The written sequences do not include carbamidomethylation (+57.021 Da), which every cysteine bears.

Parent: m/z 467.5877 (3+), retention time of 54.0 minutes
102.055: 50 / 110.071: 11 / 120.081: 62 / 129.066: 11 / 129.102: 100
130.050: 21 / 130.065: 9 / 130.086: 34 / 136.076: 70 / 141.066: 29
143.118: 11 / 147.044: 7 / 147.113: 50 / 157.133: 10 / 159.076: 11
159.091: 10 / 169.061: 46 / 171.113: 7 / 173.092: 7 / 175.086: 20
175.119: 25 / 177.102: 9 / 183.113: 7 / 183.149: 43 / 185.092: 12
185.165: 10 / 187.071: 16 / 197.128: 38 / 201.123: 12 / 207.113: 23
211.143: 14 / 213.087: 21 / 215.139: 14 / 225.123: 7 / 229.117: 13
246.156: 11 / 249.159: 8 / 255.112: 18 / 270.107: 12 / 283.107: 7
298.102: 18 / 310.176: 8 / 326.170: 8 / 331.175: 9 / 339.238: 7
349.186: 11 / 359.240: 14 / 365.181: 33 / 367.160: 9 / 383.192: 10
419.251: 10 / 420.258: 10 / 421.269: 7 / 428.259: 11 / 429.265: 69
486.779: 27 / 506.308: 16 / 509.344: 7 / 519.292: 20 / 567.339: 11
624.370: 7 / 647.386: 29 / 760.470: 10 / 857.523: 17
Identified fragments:
147.113 y1 +K
349.186 y2 +W[+15.9949]
519.292 y4 +GI
647.386 y5 +K
760.470 y6 +I
857.523 y7 +P
429.265 y7++
486.779 y8++ +D
187.071 b2 +EG
129.102 y1-H2O
130.086 y1-NH3
331.175 y2-H2O
169.061 b2-H2O
298.102 b3-H2O
102.055 a1
159.076 a2
326.170 IDP internal
339.238 PIK internal
509.344 PIKGI internal
159.091 immonium W
Proposed peptide: EGEIDPIKGIW[+15.9949]K, probability 0.90
Modified residues: oxidation on W11
Elemental formula: C64H101N15O20
Calculated mass: 1399.7347 Da
Precursor error: +4.7 ppm
Bond coverage: 8 of 11
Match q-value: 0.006
Precursor neutral mass: 1399.741 Da
Stretches of unproven order: E1-G2, E3-I4, G9-I10

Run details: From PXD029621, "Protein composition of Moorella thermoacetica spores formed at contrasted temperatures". In terms of species, the sample is from Moorella thermoacetica ATCC 39073. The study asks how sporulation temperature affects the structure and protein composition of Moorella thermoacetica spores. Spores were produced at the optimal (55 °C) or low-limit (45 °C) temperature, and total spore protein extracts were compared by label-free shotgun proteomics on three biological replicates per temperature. Digestion enzyme: trypsin. The spectra come from Exactive Plus, and fragmentation was by HCD.